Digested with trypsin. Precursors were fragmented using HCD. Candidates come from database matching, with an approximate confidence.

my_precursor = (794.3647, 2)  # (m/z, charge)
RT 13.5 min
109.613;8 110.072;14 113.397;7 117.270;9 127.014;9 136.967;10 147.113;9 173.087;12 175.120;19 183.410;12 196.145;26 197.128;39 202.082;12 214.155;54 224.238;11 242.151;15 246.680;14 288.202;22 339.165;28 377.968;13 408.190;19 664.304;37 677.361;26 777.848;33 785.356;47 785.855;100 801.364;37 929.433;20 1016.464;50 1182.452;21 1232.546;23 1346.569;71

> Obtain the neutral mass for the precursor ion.
First m/z − 1.00728, then × 2: 1586.715 Da.

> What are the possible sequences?
QINSESGAHC[Carbamidomethyl]ELSR
Confidence: 99%

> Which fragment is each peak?
- H immonium, 110.072
- y1+, 175.120
- internal NS, 202.082
- a2+, 214.155
- b2+, 242.151
- b3-NH3+, 339.165
- y5+, 664.304
- parent-H2O++, 785.356
- parent-NH3++, 785.855
- y6+, 801.364
- y8+, 929.433
- y9+, 1016.464
- y11+, 1232.546
- y12+, 1346.569

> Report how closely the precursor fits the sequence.
Taking 794.3626 as the calculated m/z, the error equals +2.6 ppm.